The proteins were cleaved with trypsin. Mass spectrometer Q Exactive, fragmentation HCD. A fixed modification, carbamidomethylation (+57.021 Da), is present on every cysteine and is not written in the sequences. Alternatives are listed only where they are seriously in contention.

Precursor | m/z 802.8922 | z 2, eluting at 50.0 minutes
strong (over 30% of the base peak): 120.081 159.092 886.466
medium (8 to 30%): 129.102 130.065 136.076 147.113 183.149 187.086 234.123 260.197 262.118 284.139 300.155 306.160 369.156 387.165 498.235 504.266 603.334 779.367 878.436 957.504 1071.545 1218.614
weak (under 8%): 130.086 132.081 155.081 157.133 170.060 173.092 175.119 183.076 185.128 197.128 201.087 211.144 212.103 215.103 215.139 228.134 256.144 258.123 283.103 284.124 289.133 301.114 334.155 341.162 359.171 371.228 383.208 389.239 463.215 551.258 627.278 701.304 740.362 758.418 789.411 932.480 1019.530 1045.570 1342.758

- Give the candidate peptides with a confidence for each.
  {"EAWFNAPWVDELK": "99%"}

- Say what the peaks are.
  147.113 is y_1 +K; 260.197 is y_2 +L; 389.239 is y_3 +E; 504.266 is y_4 +D; 603.334 is y_5 +V; 789.411 is y_6 +W; 886.466 is y_7 +P; 957.504 is y_8 +A; 1071.545 is y_9 +N; 1218.614 is y_10 +F; 201.087 is b_2 +EA; 387.165 is b_3 +W; 129.102 is y_1-H2O; 130.086 is y_1-NH3; 371.228 is y_3-H2O; 183.076 is b_2-H2O; 369.156 is b_3-H2O; 701.304 is b_6-H2O; 173.092 is a_2; 359.171 is a_3; 215.103 is internal-VD; 234.123 is internal-FN-CO; 256.144 is internal-PW-CO; 258.123 is internal-AW; 262.118 is internal-FN; 284.139 is internal-PW; 306.160 is internal-WF-CO; 334.155 is internal-WF; 383.208 is internal-PWV; 498.235 is internal-PWVD; 627.278 is internal-PWVDE; 740.362 is internal-PWVDEL; 120.081 is imm F; 159.092 is imm W

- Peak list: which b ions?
  b2 and b3.

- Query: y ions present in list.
  y1, y2, y3, y4, y5, y6, y7, y8, y9 and y10.

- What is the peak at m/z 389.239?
  Ion: y_3. m/z: 389.239. Corresponds to the last 3 residues (ELK), charge 1+.